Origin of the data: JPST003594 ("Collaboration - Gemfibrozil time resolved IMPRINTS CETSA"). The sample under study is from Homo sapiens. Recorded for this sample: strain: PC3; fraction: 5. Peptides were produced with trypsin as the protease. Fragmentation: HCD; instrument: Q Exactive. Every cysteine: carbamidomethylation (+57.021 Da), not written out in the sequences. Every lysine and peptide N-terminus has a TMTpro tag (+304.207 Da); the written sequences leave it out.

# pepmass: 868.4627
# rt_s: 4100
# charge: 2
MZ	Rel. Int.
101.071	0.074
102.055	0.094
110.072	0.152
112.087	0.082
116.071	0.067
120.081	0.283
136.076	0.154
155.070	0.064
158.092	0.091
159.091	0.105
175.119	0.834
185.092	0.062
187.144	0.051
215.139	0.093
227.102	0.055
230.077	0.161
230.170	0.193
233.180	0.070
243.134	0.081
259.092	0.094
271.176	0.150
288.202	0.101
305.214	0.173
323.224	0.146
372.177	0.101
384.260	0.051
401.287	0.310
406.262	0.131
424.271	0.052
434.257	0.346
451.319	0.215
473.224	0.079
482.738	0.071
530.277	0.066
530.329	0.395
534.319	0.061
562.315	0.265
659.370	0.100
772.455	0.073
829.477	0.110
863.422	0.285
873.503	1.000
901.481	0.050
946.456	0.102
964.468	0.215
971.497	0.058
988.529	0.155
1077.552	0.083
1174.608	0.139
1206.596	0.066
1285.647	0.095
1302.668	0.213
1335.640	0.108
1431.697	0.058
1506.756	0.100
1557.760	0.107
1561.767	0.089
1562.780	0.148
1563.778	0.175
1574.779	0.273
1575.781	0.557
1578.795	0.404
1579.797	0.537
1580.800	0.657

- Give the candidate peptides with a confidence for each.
  EQWDTIEELIR
Estimated confidence: 99%
Other candidates: none

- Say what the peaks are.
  {"101.071": "imm. Q", "102.055": "imm. E", "112.087": "imm. R-17", "158.092": "y1-17", "159.091": "imm. W", "175.119": "y1", "187.144": "TI-28 internal", "215.139": "TI internal", "243.134": "IE internal", "259.092": "EE internal", "271.176": "y2-17", "288.202": "y2", "305.214": "intact tag", "372.177": "IEE internal", "384.260": "y3-17", "401.287": "y3", "406.262": "a1", "434.257": "b1", "473.224": "TIEE internal", "530.329": "y4", "534.319": "a2", "562.315": "b2", "659.370": "y5", "772.455": "y6", "863.422": "b4", "873.503": "y7", "946.456": "b5-18", "964.468": "b5", "971.497": "y8-17", "988.529": "y8", "1077.552": "b6", "1174.608": "y9", "1206.596": "b7", "1285.647": "y10-17", "1302.668": "y10", "1335.640": "b8", "1431.697": "b9-17"}